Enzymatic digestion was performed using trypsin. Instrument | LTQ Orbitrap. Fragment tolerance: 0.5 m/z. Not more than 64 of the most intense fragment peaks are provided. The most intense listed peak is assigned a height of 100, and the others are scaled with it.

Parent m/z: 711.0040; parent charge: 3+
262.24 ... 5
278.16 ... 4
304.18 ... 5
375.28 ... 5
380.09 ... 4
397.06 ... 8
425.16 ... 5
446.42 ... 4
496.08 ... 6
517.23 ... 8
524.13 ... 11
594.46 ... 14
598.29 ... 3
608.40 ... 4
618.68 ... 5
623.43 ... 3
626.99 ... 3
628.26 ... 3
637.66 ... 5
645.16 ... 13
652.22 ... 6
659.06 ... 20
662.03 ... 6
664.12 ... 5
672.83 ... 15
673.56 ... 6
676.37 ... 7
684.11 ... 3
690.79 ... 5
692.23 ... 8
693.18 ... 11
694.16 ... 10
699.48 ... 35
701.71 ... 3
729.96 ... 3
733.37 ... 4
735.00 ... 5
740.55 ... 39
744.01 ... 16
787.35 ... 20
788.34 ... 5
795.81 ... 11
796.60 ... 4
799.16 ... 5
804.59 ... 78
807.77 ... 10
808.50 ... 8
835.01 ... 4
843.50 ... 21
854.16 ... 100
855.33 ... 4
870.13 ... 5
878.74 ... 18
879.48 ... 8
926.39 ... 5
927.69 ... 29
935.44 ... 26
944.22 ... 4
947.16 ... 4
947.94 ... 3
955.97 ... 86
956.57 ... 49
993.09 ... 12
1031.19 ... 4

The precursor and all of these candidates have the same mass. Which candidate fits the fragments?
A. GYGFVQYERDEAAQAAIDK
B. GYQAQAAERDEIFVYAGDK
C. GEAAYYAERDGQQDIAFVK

Option: A; peptide: GYGFVQYERDEAAQAAIDK.

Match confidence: near certain, 99%
Fragment assignments: y3 = 375.28, y5 = 517.23, y6 = 645.16, y8 = 787.35, y11^2 = 594.46, y12^2 = 659.06, y13^2 = 740.55, y14^2 = 804.59, y15^2 = 854.16, y16^2 = 927.69, y17^2 = 955.97, b3 = 278.16, b4 = 425.16, b5 = 524.13, b6 = 652.22, b8 = 944.22, b10^2 = 608.40, b11^2 = 672.83, b13^2 = 744.01, b14^2 = 807.77, b15^2 = 843.50, b16^2 = 878.74, b17^2 = 935.44, b18^2 = 993.09, y6-NH3 = 628.26, y14-NH3^2 or y14-H2O^2 = 795.81, y8 13C = 788.34